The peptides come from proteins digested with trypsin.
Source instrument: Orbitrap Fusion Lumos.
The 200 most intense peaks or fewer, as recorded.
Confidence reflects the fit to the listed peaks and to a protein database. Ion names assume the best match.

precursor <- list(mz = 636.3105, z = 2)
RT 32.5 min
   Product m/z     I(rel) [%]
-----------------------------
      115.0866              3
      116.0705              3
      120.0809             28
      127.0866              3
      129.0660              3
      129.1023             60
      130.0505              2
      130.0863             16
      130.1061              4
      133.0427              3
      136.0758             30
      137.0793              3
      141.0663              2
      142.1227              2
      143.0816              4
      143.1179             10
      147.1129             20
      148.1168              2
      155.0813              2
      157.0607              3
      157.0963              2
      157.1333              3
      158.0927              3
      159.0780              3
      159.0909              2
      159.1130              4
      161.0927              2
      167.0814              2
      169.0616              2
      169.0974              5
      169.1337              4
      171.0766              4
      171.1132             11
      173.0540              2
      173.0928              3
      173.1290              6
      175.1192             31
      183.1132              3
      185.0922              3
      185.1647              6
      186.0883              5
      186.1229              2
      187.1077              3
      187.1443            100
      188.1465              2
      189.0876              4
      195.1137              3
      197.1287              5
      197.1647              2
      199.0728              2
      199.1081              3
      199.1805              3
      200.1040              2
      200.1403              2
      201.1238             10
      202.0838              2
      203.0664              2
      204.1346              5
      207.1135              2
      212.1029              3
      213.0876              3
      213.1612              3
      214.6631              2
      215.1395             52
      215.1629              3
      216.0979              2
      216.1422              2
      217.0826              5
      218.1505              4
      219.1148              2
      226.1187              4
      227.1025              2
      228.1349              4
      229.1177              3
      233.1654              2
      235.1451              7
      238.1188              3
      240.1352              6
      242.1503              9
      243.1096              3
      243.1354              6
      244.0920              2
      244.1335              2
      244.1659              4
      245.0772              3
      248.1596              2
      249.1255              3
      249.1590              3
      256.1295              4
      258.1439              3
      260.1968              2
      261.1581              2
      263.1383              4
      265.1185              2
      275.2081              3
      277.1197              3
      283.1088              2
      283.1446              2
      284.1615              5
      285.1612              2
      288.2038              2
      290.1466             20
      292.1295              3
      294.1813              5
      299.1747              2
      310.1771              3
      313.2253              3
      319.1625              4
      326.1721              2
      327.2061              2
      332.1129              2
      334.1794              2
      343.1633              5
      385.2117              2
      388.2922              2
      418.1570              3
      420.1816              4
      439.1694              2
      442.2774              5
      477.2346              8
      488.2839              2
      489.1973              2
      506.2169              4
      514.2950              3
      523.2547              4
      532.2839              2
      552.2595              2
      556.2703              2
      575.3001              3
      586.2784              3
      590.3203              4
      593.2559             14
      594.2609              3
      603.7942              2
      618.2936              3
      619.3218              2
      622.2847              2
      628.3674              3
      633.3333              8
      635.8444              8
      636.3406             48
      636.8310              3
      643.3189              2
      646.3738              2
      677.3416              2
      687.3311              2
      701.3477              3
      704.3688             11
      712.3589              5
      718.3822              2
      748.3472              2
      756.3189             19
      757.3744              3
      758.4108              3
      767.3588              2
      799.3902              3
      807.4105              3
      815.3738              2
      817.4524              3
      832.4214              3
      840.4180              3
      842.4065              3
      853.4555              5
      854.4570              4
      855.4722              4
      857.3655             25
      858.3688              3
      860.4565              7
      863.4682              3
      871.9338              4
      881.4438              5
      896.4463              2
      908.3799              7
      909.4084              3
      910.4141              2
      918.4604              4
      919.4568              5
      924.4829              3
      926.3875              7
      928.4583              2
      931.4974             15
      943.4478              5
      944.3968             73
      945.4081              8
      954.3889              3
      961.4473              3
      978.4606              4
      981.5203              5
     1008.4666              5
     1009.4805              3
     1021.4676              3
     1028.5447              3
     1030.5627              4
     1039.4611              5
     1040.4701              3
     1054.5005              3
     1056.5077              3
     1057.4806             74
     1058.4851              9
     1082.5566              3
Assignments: [(175.1192, "y1 +R"), (290.1466, "y2 +D"), (506.2169, "y4 +TD"), (593.2559, "y5 +S"), (756.3189, "y6 +Y"), (857.3655, "y7 +T"), (944.3968, "y8 +S"), (1057.4806, "y9 +I"), (215.1395, "b2 +TI"), (158.0927, "y1-NH3"), (489.1973, "y4-NH3"), (420.1816, "y7-H2O^2"), (926.3875, "y8-H2O"), (197.1287, "b2-H2O"), (187.1443, "a2"), (161.0927, "int ST-CO"), (171.0766, "int ST-H2O"), (173.1290, "int IS-CO"), (183.1132, "int IS-H2O"), (189.0876, "int ST"), (199.0728, "int TD-H2O"), (201.1238, "int IS"), (217.0826, "int TD"), (265.1185, "int TY"), (136.0758, "imm(Y)"), (137.0793, "imm(Y)+i"), (188.1465, "a2+i"), (216.1422, "b2+i"), (594.2609, "y5+i"), (858.3688, "y7+i"), (945.4081, "y8+i"), (1058.4851, "y9+i")]
Sequence: TIISTYSTDDR
Confidence: firm, 99%
Modified residues: none
Calculated mass: 1270.6041 Da
Cleavages seen: 8 of 10
Measured neutral mass: 1270.606 Da
Stretches of unproven order: T1-I2, T8-D9